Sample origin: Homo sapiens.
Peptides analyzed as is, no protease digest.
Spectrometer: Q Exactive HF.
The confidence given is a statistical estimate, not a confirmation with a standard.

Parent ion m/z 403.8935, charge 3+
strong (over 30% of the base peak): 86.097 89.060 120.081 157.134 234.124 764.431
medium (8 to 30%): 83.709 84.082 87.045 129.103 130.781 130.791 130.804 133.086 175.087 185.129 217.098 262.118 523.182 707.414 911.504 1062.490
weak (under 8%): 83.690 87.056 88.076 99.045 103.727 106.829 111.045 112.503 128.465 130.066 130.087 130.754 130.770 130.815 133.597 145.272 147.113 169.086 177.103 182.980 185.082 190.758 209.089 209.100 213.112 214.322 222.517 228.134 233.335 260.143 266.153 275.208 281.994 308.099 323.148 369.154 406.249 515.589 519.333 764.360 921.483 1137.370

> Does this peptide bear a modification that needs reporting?
Nope.

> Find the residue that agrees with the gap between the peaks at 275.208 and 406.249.
The spacing of 131.041 matches methionine (M), whose residue mass is 131.040.

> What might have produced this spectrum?
ALNFGSTLMKK
Reliability: 99%

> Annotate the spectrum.
157.13 [a2], 86.10 [L/I immonium], 764.43 [y7], 234.12 [int NF-CO], 120.08 [F immonium], 129.10 [y1-H2O], 185.13 [b2], 84.08 [K-NH3 immonium], 262.12 [int NF], 911.50 [y8], 707.41 [y6], 87.06 [N immonium], 147.11 [y1], 406.25 [y3], 275.21 [y2], 130.09 [y1-NH3], 228.13 [int LN], 519.33 [y4], 260.14 [int MK]

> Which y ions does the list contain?
y1, y2, y3, y4, y6, y7 and y8.